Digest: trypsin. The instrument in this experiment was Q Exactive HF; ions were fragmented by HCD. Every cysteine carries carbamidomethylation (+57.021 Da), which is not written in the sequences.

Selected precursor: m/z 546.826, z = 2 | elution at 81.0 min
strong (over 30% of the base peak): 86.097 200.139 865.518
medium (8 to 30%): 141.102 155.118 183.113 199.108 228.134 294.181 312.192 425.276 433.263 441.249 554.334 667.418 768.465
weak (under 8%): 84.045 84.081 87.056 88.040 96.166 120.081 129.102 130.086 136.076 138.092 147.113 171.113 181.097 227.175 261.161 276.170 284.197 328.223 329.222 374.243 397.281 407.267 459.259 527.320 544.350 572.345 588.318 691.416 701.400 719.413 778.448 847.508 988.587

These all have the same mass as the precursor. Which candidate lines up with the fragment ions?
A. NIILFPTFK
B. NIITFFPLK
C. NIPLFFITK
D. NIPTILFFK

D, NIPTILFFK. For the b and y ions, the match counts are 5 for A, 4 for B, 5 for C and 9 for D.

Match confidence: 99%
Annotated peaks: 84.08 [imm. K-NH3]; 86.10 [imm. L/I]; 87.06 [a1]; 120.08 [imm. F]; 129.10 [y1-H2O]; 130.09 [y1-NH3]; 147.11 [y1]; 171.11 [internal-PT-CO]; 181.10 [internal-PT-H2O]; 199.11 [internal-PT]; 200.14 [a2]; 227.18 [internal-IL]; 228.13 [b2]; 261.16 [internal-LF]; 276.17 [y2-H2O]; 294.18 [y2]; 312.19 [internal-IPT]; 328.22 [internal-TIL]; 374.24 [internal-ILF]; 425.28 [internal-IPTI]; 433.26 [y7 2+]; 441.25 [y3]; 554.33 [y4]; 572.35 [internal-PTILF]; 667.42 [y5]; 719.41 [internal-PTILFF]; 768.47 [y6]; 847.51 [y7-H2O]; 865.52 [y7]